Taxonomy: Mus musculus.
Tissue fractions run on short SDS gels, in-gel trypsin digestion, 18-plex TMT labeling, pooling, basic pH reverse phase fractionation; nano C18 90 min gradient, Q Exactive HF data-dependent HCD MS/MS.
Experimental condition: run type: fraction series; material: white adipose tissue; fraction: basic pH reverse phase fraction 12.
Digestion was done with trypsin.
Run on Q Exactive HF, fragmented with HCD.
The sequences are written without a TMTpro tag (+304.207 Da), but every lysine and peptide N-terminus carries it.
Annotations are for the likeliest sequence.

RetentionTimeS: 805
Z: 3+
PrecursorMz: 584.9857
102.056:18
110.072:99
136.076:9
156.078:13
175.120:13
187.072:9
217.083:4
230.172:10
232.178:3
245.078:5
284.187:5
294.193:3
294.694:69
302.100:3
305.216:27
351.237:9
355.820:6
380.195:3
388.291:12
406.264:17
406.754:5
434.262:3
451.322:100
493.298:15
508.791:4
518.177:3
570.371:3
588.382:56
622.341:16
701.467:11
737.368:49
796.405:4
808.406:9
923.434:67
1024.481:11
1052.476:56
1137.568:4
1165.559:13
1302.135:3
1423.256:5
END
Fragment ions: 102.06 -> Imm-E, 110.07 -> Imm-H, 187.07 -> internal-DA, 217.08 -> internal-SE, 245.08 -> internal-ED, 294.69 -> y2^2, 302.10 -> internal-DAD, 305.22 -> tag ion, 351.24 -> y3^2, 380.20 -> internal-ELH, 406.26 -> b1, 406.75 -> y4-18^2, 451.32 -> y1, 493.30 -> b2, 508.79 -> y6^2, 570.37 -> y2-18, 588.38 -> y2, 622.34 -> b3, 701.47 -> y3, 737.37 -> b4, 808.41 -> b5, 923.43 -> b6, 1024.48 -> a7, 1052.48 -> b7, 1137.57 -> a8, 1165.56 -> b8
Proposed peptide: TSEDADELHK (99%)
Modified residues: only the fixed ones
Molecular formula: C62[13C]14H123N15[15N]4O27
Calculated mass: 1751.9187 Da
Mass error: +9.4 ppm
Share of listed intensity explained: 88%
Bonds covered: 9 of 9
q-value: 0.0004
Source protein: Nuclear pore complex protein Nup50 (Nup50, Q9JIH2)